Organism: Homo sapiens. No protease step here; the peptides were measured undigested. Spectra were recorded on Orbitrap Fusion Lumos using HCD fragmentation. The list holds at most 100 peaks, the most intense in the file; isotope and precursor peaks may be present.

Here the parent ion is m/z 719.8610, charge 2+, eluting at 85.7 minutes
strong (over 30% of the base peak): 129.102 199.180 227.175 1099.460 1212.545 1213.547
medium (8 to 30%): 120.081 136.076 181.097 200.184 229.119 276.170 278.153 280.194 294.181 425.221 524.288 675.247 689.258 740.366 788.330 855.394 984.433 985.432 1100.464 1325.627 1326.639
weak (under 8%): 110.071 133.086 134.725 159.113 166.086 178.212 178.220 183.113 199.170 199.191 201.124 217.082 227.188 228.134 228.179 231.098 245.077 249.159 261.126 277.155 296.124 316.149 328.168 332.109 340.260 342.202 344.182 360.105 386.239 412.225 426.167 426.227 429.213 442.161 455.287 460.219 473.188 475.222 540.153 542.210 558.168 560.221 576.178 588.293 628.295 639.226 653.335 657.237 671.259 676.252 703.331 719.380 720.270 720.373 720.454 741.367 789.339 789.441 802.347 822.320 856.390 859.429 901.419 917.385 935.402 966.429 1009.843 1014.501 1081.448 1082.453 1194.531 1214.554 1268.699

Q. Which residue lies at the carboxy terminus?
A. Residue: methionine (M).

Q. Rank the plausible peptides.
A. LLLDEDSEVFKM
Chance of being right: 99%

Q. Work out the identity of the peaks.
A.
| m/z | ion |
|---|---|
| 199.180 | a2 |
| 1212.545 | y10 |
| 227.175 | b2 |
| 1099.460 | y9 |
| 1213.547 | y10 M+1 |
| 1100.464 | y9 M+1 |
| 984.433 | y8 |
| 278.153 | y2 |
| 120.081 | F immonium |
| 425.221 | y3 |
| 276.170 | int. FK |
| 740.366 | y6 |
| 200.184 | a2 M+1 |
| 229.119 | int. LD |
| 524.288 | y4 |
| 1325.627 | y11 |
| 855.394 | y7 |
| 985.432 | y8 M+1 |
| 1326.639 | y11 M+1 |
| 228.179 | b2 M+1 |
| 342.202 | int. LLD |
| 1194.531 | y10-H2O |
| 201.124 | int. LD-CO |
| 332.109 | int. EDS |
| 245.077 | int. DE |
| 1214.554 | y10 M+2 |
| 966.429 | y8-H2O |
| 473.188 | int. LDED |
| 340.260 | b3 |
| 261.126 | y2-NH3 |
| 360.105 | int. DED |
| 1014.501 | b9 |
| 741.367 | y6 M+1 |
| 316.149 | int. SEV |
| 653.335 | y5 |
| 856.390 | y7 M+1 |
| 1081.448 | y9-H2O |
| 217.082 | int. SE |
| 455.287 | b4 |
| 426.227 | y3 M+1 |
| 1082.453 | y9-H2O M+1 |

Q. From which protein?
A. PDZ and LIM domain protein 2 (PDLIM2, Q96JY6), residues 214 to 225.

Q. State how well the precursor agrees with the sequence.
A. With a calculated m/z of 719.8603, the error comes to +0.9 ppm.